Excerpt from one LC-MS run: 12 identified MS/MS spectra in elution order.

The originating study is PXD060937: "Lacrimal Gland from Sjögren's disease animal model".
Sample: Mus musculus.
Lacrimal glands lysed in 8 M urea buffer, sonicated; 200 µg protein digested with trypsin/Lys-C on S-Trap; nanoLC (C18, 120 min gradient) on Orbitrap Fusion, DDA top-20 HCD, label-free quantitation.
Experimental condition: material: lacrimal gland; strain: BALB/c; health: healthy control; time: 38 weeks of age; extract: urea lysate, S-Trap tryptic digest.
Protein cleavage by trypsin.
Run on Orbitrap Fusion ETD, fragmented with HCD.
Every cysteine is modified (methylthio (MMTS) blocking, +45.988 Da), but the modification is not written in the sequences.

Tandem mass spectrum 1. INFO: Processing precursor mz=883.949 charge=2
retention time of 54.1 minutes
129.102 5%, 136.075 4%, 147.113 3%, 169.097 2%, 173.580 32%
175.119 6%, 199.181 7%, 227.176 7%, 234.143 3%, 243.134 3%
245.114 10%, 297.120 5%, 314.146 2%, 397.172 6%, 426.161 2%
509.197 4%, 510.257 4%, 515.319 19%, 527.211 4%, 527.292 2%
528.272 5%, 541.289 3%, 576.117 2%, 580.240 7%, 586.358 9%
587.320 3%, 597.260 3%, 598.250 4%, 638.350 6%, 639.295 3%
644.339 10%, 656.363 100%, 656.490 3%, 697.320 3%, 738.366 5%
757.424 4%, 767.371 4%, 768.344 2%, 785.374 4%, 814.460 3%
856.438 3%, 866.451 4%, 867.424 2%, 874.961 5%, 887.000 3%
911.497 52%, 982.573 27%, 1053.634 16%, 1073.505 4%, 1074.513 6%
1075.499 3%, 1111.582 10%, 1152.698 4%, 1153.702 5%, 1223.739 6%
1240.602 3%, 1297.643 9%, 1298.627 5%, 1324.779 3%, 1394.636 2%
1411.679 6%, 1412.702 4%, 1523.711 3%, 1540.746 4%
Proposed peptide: ILENGEEAPGLGPSLDR (confidence 99%)
Chemical formula: C75H123N21O28
Cleavages seen: 11 of 16
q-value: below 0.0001
Protein's organism: Mus musculus
Observed mass: 1765.883 Da
Peak identities: y1 (175.119); a2 (199.181); b2 (227.176); b5-NH3 (510.257); b5 (527.292); y5 (587.320); b6-NH3 (639.295); y6 (644.339); y7 (757.424); b7-H2O (767.371); b7-NH3 (768.344); b7 (785.374); prec-H2O 2+ (874.961); y9 (911.497); y11 (1111.582); y12 (1240.602); y13 (1297.643); y14-NH3 (1394.636); y14 (1411.679); y15-NH3 (1523.711); y15 (1540.746)

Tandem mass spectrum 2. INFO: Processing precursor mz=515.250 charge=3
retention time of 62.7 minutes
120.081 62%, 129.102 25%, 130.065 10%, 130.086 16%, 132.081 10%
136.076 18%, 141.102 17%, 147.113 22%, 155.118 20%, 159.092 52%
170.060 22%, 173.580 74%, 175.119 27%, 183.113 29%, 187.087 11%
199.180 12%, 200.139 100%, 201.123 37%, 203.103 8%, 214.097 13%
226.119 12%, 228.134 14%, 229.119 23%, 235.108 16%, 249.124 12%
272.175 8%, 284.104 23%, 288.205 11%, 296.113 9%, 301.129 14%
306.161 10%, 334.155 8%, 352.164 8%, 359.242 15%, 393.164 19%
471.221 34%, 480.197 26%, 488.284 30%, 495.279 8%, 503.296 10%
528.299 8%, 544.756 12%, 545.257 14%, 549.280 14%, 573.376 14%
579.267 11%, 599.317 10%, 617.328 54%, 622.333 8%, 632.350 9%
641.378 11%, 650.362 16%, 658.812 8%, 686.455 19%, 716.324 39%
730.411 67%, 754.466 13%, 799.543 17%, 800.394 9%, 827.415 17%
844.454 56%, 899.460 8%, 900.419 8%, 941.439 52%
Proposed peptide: NILDFPQHVSPCK (confidence 99%)
Chemical formula: C68H106N18O19S2
Cleavages seen: 9 of 12
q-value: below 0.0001
Protein's organism: Mus musculus
Observed mass: 1542.728 Da
Peak identities: immonium F (120.081); y1-H2O (129.102); y1-NH3 (130.086); y1 (147.113); a2 (200.139); b2 (228.134); y2 (296.113); y3 (393.164); y8 2+ (471.221); y4 (480.197); y9 2+ (544.756); y9 2+ M+1 (545.257); int PQHVS (549.280); y5 (579.267); y11 2+ (658.812); y6 (716.324); y8 (941.439)

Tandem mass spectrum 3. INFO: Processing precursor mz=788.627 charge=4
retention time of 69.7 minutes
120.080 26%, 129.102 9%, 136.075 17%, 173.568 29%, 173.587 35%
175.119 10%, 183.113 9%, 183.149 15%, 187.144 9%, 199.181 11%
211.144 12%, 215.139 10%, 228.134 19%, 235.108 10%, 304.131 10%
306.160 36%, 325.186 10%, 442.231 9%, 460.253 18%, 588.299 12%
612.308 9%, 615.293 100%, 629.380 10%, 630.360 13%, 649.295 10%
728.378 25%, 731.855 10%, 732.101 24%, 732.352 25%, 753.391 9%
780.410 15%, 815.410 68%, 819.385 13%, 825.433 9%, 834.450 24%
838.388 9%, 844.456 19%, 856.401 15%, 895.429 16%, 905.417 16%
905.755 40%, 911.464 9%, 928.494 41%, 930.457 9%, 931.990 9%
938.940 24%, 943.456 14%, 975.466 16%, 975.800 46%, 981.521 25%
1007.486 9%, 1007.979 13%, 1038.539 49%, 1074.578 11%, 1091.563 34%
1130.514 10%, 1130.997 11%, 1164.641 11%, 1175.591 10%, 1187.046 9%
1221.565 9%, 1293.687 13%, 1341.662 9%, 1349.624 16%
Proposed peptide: INPLFGHLDMHSGGQSGPMHGFGFGLPTSR (confidence 99%)
Chemical formula: C140H207N41O39S2
Cleavages seen: 18 of 29
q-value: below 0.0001
Protein's organism: Mus musculus
Observed mass: 3150.479 Da
Peak identities: immonium F (120.080); y3-NH3 2+ (173.587); y1 (175.119); b2 (228.134); b3 (325.186); y4 (460.253); y11 2+ (588.299); y6 (630.360); y28 4+ (731.855); y28 4+ M+1 (732.101); y28 4+ M+2 (732.352); y8 (834.450); y16 2+ (838.388); y25 3+ (856.401); y18 2+ (895.429); y26 3+ (905.417); y26 3+ M+1 (905.755); b27 3+ (930.457); y19 2+ (938.940); y28 3+ (975.466); y28 3+ M+1 (975.800); y9 (981.521); y20 2+ (1007.486); y20 2+ M+1 (1007.979); y10 (1038.539); y22 2+ (1130.514); y11 (1175.591); y23 2+ (1187.046)
Further peaks fit a co-eluting peptide: FSSYYLSLPPDMR/2 at m/z 788.38, with b2 (235.108); y2 (306.160); y5 (615.293); y6 (728.378); y7 (815.410); y8 (928.494); y9 (1091.563); y11 (1341.662)

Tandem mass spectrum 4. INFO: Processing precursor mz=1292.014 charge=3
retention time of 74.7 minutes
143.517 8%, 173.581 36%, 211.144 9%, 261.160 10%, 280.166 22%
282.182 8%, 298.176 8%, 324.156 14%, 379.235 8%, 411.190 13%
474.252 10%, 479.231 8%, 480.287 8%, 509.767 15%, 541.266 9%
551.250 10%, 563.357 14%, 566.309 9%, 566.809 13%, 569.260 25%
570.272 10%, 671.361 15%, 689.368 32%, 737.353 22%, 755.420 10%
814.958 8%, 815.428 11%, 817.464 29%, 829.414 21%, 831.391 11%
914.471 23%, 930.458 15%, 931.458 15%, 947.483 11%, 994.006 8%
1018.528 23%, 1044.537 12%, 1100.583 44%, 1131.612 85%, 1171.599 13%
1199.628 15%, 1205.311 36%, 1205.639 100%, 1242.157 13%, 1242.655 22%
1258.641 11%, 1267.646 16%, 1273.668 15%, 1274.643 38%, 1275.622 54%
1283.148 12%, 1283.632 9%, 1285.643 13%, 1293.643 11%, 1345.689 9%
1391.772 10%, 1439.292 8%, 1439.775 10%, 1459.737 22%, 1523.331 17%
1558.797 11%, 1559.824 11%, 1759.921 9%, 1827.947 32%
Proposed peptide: IFPPESSAPAPLALPLSVTSAPTAVNSSAPADKPLSNMK (confidence 90%)
Chemical formula: C173H281N43O55S
Cleavages seen: 15 of 38
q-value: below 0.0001
Protein's organism: Mus musculus
Observed mass: 3873.020 Da
Peak identities: b2 (261.160); int PLS-H2O (280.166); int APL (282.182); int PLS (298.176); int PPE (324.156); int PAPL (379.235); int PPES (411.190); y4 (479.231); int PAPLAL (563.357); b5-H2O (566.309); int PPESSA (569.260); y6-H2O (671.361); y6 (689.368); y16 2+ (815.428); y7 (817.464); b8 (829.414); y18 2+ (914.471); y10 (1100.583); y11 (1171.599); y37 3+ (1205.311); y37 3+ M+1 (1205.639); y25 2+ (1242.157); y25 2+ M+1 (1242.655); y12 (1258.641); y13 (1345.689); b14 (1391.772); y29 2+ (1439.292); y14 (1459.737); y31 2+ (1523.331); y15 (1558.797); y18 (1827.947)

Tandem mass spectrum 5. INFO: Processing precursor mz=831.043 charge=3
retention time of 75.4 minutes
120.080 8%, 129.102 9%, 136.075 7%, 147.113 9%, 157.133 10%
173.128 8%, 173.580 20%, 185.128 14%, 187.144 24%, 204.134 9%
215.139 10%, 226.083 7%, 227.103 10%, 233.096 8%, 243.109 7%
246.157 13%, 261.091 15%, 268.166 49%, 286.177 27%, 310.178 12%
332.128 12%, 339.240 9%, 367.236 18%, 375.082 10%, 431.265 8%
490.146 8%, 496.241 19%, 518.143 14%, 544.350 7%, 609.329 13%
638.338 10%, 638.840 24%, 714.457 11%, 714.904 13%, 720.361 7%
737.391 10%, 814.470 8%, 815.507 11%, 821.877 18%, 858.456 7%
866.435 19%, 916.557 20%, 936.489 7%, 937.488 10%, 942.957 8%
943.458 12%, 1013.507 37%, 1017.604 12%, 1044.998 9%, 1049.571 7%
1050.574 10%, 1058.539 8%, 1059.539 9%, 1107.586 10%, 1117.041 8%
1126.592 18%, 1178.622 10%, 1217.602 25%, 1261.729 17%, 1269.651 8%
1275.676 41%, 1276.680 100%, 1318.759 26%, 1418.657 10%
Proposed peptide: MEAAGFTVSGADHPICPVMLGDAR (confidence 90%)
Chemical formula: C105H167N29O33S4
Cleavages seen: 7 of 23
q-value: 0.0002
Protein's organism: Mus musculus
Observed mass: 2490.107 Da
Peak identities: immonium F (120.080); a2 (233.096); y2 (246.157); b2 (261.091); b3 (332.128); y8 (858.456); y18 2+ (942.957); y18 2+ M+1 (943.458); y20 2+ (1044.998); y11 (1217.602)
Further peaks fit a co-eluting peptide: TLQGPFTTTGLLNLGK/2 at m/z 830.97, with y1 (147.113); y2 (204.134); b2 (215.139); y4 (431.265); y5 (544.350); y7 (714.457); y8 (815.507); y9 (916.557); y10 (1017.604); y12 (1261.729)

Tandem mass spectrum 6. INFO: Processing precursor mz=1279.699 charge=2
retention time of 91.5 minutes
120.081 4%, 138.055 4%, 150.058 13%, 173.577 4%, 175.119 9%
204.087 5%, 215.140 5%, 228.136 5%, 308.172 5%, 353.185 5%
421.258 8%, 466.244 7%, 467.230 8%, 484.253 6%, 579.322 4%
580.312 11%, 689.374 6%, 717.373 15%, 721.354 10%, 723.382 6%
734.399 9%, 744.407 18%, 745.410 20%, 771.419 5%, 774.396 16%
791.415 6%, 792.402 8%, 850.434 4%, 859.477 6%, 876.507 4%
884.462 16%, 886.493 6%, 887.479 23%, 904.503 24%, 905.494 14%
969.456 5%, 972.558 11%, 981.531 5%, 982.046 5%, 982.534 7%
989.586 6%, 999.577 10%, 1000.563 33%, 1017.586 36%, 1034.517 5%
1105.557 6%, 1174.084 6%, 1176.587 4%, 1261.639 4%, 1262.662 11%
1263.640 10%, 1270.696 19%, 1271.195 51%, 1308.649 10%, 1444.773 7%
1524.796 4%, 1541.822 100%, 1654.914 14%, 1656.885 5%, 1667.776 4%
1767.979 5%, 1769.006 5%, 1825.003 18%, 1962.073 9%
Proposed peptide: QQLNIHGLLPPCIISQELQVLR (confidence 90%)
Chemical formula: C113H192N32O31S2
Cleavages seen: 9 of 21
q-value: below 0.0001
Protein's organism: Mus musculus
Observed mass: 2557.383 Da
Peak identities: y1 (175.119); int LN (228.136); int IHG (308.172); b3-NH3 (353.185); int IHGL (421.258); b4-H2O (466.244); b4-NH3 (467.230); b4 (484.253); b5-H2O (579.322); b5-NH3 (580.312); b6-NH3 (717.373); b6 (734.399); y13 2+ (771.419); b7-NH3 (774.396); b7 (791.415); a8 (876.507); b8-H2O (886.493); b8-NH3 (887.479); b8 (904.503); y8 (972.558); y17 2+ (981.531); a9 (989.586); b9-H2O (999.577); b9-NH3 (1000.563); b9 (1017.586); prec-H2O 2+ (1270.696); prec-NH3 2+ (1271.195); y12 (1444.773); y13-NH3 (1524.796); y13 (1541.822); y14 (1654.914); b15-NH3 (1656.885); y15 (1767.979); y16 (1825.003); y17 (1962.073)

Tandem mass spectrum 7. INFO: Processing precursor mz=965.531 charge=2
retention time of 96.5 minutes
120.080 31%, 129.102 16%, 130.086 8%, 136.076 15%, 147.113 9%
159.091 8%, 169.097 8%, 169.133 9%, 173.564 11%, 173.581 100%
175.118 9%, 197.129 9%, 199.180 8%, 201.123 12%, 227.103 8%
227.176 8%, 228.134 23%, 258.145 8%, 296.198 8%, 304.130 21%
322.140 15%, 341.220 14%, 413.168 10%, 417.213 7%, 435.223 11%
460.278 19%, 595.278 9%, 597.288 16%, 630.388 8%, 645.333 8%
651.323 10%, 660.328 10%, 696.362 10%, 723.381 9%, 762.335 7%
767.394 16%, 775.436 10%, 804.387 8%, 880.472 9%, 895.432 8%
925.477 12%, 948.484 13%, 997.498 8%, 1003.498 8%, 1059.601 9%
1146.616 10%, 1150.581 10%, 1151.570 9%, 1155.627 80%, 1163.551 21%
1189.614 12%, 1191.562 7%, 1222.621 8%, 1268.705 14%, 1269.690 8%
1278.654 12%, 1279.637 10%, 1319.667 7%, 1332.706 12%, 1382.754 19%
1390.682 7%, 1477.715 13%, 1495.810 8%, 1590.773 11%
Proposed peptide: SSFLLNLPEDAIAVAIEK (confidence 90%)
Chemical formula: C88H144N20O28
Cleavages seen: 8 of 17
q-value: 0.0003
Protein's organism: Mus musculus
Observed mass: 1929.047 Da
Peak identities: immonium F (120.080); y1-H2O (129.102); y1-NH3 (130.086); y1 (147.113); y2-H2O (258.145); b3-H2O (304.130); b3 (322.140); int LLN (341.220); int PEDA (413.168); b4-H2O (417.213); b4 (435.223); y4 (460.278); int PEDAIA (597.288); y6 (630.388); b6-NH3 (645.333); b7 (775.436); y11 (1155.627); y12 (1268.705); y13 (1382.754)

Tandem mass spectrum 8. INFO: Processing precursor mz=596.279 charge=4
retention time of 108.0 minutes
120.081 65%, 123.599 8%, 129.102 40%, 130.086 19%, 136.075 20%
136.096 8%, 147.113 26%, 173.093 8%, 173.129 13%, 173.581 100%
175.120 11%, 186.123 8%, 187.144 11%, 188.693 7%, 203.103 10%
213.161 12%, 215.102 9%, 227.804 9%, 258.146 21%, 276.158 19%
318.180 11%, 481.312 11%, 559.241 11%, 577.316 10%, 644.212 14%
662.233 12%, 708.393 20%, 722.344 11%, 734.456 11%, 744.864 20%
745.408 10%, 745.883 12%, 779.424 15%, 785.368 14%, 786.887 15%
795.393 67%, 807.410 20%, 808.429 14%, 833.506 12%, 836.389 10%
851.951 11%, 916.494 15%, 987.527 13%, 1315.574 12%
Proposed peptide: QCVDSTLTEEDKAHATAFIEK (confidence 90%)
Chemical formula: C100H160N26O37S2
Cleavages seen: 9 of 20
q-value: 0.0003
Protein's organism: Mus musculus
Observed mass: 2381.087 Da
Peak identities: immonium F (120.081); y1-H2O (129.102); y1-NH3 (130.086); y1 (147.113); int AT (173.093); int VD (215.102); y2-H2O (258.146); y2 (276.158); b6-H2O (662.233); y6 (708.393); y13 2+ (744.864); y7 (779.424); y14-NH3 2+ (786.887); y14 2+ (795.393); y15 2+ (851.951); y8 (916.494); y9 (987.527)

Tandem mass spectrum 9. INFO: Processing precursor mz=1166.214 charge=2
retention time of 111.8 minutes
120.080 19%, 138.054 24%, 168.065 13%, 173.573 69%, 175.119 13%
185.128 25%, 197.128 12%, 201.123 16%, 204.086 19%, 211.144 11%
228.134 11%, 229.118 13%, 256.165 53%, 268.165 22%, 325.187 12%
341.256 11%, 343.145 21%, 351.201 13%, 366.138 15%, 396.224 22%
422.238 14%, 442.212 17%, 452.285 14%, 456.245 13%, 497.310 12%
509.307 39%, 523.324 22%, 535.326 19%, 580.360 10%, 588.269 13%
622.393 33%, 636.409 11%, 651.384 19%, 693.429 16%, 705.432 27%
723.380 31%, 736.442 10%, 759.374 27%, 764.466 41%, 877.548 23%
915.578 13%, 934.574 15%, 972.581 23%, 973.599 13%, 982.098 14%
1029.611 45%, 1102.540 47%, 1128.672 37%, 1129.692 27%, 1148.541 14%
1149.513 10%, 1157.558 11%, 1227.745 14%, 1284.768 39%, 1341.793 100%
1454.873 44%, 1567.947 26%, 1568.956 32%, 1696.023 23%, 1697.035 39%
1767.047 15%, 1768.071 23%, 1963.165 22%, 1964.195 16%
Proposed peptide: LAALPVAGALIGGVVGGPIGLLAGFK (confidence 99%)
Chemical formula: C111H187N27O27
Cleavages seen: 19 of 25
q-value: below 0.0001
Protein's organism: Mus musculus
Observed mass: 2330.413 Da
Peak identities: immonium F (120.080); b2 (185.128); int PV (197.128); int LP (211.144); int VAG (228.134); b3 (256.165); int PVA (268.165); int PVAG (325.187); y3 (351.201); int PVAGA (396.224); y4 (422.238); int PVAGAL (509.307); y5 (535.326); b7 (636.409); b8 (693.429); y7 (705.432); b9 (764.466); b10 (877.548); y9 (915.578); y10 (972.581); y22 2+ (982.098); y11 (1029.611); y12 (1128.672); y13 (1227.745); y14 (1284.768); y15 (1341.793); y16 (1454.873); y17 (1567.947); y17 M+1 (1568.956); y19 (1696.023); y19 M+1 (1697.035); y20 (1767.047); y22 (1963.165)

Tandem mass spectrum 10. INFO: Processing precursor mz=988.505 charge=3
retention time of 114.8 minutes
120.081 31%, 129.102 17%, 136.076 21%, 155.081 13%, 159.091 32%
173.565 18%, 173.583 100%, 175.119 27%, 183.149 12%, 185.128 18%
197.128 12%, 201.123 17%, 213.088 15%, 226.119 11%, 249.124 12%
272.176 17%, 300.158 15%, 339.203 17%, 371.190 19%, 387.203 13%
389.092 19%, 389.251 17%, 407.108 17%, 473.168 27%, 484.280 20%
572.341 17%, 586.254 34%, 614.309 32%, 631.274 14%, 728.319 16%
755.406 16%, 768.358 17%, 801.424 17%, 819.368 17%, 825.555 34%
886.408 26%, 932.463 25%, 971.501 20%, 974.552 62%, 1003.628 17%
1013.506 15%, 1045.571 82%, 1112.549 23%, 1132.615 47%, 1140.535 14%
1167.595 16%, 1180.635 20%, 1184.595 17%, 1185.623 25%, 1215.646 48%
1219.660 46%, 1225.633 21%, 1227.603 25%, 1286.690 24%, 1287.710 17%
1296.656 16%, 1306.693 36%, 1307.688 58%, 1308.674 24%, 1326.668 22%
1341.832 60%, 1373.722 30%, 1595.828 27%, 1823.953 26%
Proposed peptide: WLSLPSQSEQAVMSLSSSACPLLLTLR (confidence 90%)
Chemical formula: C129H215N33O40S3
Cleavages seen: 10 of 26
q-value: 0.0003
Protein's organism: Mus musculus
Observed mass: 2962.493 Da
Peak identities: immonium W (159.091); y1 (175.119); a2 (272.176); b3 (387.203); y3 (389.251); y7 (825.555); y8 (974.552); y10 (1132.615); y11 (1219.660); b11 (1227.603); y12 (1306.693); y12 M+1 (1307.688); b12 (1326.668)

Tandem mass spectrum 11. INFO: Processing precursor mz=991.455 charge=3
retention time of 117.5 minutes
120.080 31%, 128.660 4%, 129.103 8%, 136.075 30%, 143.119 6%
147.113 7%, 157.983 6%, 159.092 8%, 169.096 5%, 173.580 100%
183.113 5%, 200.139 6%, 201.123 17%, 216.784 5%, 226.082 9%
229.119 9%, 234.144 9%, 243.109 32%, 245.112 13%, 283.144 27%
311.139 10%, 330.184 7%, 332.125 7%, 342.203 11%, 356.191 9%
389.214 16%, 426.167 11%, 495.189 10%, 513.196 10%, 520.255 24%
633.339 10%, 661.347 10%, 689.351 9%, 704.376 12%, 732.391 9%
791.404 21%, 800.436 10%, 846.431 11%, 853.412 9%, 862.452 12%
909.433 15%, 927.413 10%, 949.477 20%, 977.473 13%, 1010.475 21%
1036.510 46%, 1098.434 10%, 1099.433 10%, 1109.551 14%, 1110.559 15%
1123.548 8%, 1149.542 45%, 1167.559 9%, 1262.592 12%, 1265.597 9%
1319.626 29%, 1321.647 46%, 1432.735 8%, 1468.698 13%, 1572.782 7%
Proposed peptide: NQISPFISQMCNMLGLGDMNADQLASK (confidence 99%)
Chemical formula: C123H202N34O41S5
Cleavages seen: 11 of 26
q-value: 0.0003
Protein's organism: Mus musculus
Observed mass: 2971.343 Da
Peak identities: immonium F (120.080); y1-H2O (129.103); y1 (147.113); y4-NH3 2+ (201.123); b2-NH3 (226.082); y2 (234.144); b2 (243.109); b3 (356.191); y6 (661.347); y7 (732.391); b7 (800.436); y8 (846.431); y9 (977.473); y12 (1262.592); y13 (1319.626)
Further peaks fit a co-eluting peptide: YFDSFGDLSSASAIMGNAK/2 at m/z 990.95, with b2 (311.139); y4 (389.214); b3 (426.167); b4 (513.196); y5 (520.255); y6 (633.339); y7 (704.376); y8 (791.404); y10 (949.477); y11 (1036.510); y14 (1321.647)

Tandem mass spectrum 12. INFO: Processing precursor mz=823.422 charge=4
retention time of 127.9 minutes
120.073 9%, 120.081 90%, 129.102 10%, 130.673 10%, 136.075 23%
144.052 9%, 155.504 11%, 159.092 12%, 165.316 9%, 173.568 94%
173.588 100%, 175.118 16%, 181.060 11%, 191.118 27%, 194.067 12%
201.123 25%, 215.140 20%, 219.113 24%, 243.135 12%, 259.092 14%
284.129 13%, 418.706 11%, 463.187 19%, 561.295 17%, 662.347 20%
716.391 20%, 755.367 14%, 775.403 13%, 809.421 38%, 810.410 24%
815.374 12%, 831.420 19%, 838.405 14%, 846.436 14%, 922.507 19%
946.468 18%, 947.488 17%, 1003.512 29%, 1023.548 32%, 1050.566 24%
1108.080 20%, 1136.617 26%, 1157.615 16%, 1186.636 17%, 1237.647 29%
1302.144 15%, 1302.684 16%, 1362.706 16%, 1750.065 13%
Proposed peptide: FAEDILETSADSLEHVLHFITIFTGSIER (confidence 90%)
Chemical formula: C149H228N36O48
Cleavages seen: 10 of 28
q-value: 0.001
Protein's organism: Mus musculus
Observed mass: 3289.659 Da
Peak identities: immonium F (120.081); y1 (175.118); a2 (191.118); b2 (219.113); b4 (463.187); y5 (561.295); y6 (662.347); y7 (809.421); y8 (922.507); y9 (1023.548); y10 (1136.617); y21 2+ (1186.636)